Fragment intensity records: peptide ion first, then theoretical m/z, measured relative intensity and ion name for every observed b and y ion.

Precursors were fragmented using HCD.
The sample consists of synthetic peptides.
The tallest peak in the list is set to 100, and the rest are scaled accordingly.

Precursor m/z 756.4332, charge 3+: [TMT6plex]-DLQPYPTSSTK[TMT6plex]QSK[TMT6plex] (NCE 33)
345.197 72 b1
376.276 14 y1
458.281 50 b2
463.308 15 y2
474.816 6 y4^2
525.340 5 y5^2
568.856 7 y6^2
586.340 100 b3
591.366 13 y3
612.372 8 y7^2
662.895 3 y8^2
683.393 6 b4
711.422 53 y9^2
792.953 9 y10^2
838.967 2 b11^2
841.480 37 y11^2
846.456 15 b5
902.996 2 b12^2
905.509 2 y12^2
948.624 3 y4
962.051 2 y13^2
1044.556 1 b7
1049.672 3 y5
1136.704 3 y6
1223.736 3 y7
1324.784 2 y8
1421.836 10 y9
1584.900 1 y10
1681.953 3 y11

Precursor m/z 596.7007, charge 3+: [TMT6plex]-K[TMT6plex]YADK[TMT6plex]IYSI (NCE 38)
132.102 5 y1
219.134 14 y2
294.218 22 b1^2
375.749 15 b2^2
382.197 3 y3
411.268 13 b3^2
468.781 100 b4^2
587.428 6 b1
647.410 16 b5^2
703.952 13 b6^2
785.484 6 b7^2
829.000 3 b8^2
852.539 24 y5
936.555 7 b4
967.566 7 y6
1038.603 5 y7
1201.667 6 y8

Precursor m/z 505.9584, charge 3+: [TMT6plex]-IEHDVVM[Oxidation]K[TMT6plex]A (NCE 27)
297.678 4 y3^2
305.182 9 b3^2
347.212 14 y4^2
362.695 100 b4^2
396.746 3 y5^2
412.229 83 b5^2
447.313 24 y2
461.763 30 b6^2
472.297 4 b2
522.789 1 y7^2
535.281 16 b7^2
594.348 39 y3
609.356 7 b3
693.417 28 y4
724.383 11 b4
792.485 5 y5
823.451 8 b5
907.512 2 y6
922.520 3 b6

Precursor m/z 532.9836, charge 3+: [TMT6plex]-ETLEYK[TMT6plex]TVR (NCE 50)
175.119 100 y1
274.187 14 y2
359.213 53 b1
366.750 1 y4^2
375.235 10 y3
448.282 4 y5^2
460.260 69 b2
512.803 1 y6^2
569.345 1 y7^2
573.345 34 b3
611.858 6 b6^2
619.869 2 y8^2
662.382 1 b7^2
702.387 51 b4
732.493 2 y4
865.450 10 b5
895.556 3 y5
1024.599 4 y6
1137.683 2 y7

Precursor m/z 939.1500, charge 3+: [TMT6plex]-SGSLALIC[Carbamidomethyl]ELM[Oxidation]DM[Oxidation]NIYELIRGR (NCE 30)
175.119 17 y1
232.140 17 y2
307.708 33 y5^2
574.340 17 b4
640.843 100 y10^2
645.377 33 b5
758.461 67 b6
871.545 50 b7
1160.618 33 b9